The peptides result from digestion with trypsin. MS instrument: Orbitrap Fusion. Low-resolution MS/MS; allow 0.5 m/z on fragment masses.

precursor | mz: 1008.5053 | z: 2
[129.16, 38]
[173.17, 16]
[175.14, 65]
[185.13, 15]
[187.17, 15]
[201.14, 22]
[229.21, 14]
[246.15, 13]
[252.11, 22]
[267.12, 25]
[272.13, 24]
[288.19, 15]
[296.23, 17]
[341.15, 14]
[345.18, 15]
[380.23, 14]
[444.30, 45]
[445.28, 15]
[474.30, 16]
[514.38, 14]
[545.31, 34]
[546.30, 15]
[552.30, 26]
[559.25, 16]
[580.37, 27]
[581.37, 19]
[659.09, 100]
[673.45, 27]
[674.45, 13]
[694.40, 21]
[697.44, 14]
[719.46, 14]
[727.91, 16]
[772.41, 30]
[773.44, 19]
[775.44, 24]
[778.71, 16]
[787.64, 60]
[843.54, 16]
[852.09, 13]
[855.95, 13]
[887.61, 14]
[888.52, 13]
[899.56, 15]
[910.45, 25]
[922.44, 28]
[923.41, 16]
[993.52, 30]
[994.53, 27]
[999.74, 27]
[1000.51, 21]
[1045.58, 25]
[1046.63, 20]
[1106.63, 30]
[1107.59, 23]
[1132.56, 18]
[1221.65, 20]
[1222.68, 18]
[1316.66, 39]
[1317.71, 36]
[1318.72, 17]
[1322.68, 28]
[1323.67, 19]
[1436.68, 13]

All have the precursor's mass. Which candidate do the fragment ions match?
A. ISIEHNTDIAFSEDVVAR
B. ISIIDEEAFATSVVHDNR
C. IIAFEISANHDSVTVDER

A, ISIEHNTDIAFSEDVVAR. b and y ions with a match: 18 for A, 4 for B and 2 for C.

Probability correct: 0.99
Fragment matches:
mz,ion
175.14,y1
246.15,y2
345.18,y3
444.30,y4
559.25,y5
775.44,y7
922.44,y8
993.52,y9
1106.63,y10
1221.65,y11
1322.68,y12
1436.68,y13
787.64,y14 2+
852.09,y15 2+
201.14,b2
580.37,b5
694.40,b6
910.45,b8
229.21,y2-NH3
296.23,b3-H2O
173.17,a2
552.30,a5
999.74,prec-H2O 2+
445.28,y4 13C
923.41,y8 13C
1107.59,y10 13C
1222.68,y11 13C
1323.67,y12 13C